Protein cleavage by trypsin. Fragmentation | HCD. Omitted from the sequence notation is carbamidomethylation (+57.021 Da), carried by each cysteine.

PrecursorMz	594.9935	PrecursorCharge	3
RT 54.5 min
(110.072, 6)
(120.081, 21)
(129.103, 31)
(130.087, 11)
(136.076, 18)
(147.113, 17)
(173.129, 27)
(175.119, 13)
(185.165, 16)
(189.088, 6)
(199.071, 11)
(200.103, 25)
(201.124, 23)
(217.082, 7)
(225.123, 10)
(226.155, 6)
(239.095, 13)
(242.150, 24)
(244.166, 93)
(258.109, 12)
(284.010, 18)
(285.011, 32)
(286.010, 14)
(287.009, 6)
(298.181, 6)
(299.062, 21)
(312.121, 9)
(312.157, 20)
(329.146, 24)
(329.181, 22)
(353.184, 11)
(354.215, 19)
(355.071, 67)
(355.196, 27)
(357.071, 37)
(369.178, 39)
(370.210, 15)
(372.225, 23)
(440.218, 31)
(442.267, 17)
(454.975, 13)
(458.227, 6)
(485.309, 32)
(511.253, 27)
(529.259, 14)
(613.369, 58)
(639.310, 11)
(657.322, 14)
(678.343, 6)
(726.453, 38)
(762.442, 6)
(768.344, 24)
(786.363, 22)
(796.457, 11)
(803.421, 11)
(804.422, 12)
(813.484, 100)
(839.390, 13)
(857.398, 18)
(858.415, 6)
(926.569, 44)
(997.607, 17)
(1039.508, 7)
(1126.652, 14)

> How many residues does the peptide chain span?
17 residues in total.

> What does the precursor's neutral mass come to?
M = (m/z − 1.00728) × 3 = 1781.959 Da.

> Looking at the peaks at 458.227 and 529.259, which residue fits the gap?
The separation is 71.032, consistent with alanine (A) at residue mass 71.037.

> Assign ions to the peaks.
129.103 = y1-H2O, 130.087 = y1-NH3, 147.113 = y1, 173.129 = internal SL-CO, 189.088 = a2, 199.071 = b2-H2O, 200.103 = internal AQ, 201.124 = internal SL, 217.082 = b2, 226.155 = y2-H2O, 242.150 = internal IQ, 244.166 = y2, 258.109 = internal QE, 312.157 = b3-H2O, 329.146 = internal AQE, 329.181 = internal SIQ, 354.215 = y3-H2O, 355.196 = y3-NH3, 369.178 = b4-H2O, 370.210 = internal QLQ, 372.225 = y3, 440.218 = b5-H2O, 442.267 = internal LSIQ, 458.227 = b5, 485.309 = y4, 511.253 = b6-H2O, 529.259 = b6, 613.369 = y5, 639.310 = b7-H2O, 657.322 = b7, 726.453 = y6, 786.363 = b8, 796.457 = y7-NH3, 813.484 = y7, 839.390 = b9-H2O, 857.398 = b9, 926.569 = y8, 997.607 = y9, 1039.508 = b11-H2O, 1126.652 = y10

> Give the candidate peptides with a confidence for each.
ESLGAAQEALSIQLQPK (0.99)

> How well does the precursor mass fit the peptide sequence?
From the calculated m/z, 594.9914, an error of +3.6 ppm follows.

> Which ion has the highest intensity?
m/z 813.484: y7, the last 7 residues (SIQLQPK), charge 1+.

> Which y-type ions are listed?
y1, y2, y3, y4, y5, y6, y7, y8, y9 and y10.

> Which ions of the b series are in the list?
b2, b5, b6, b7, b8 and b9.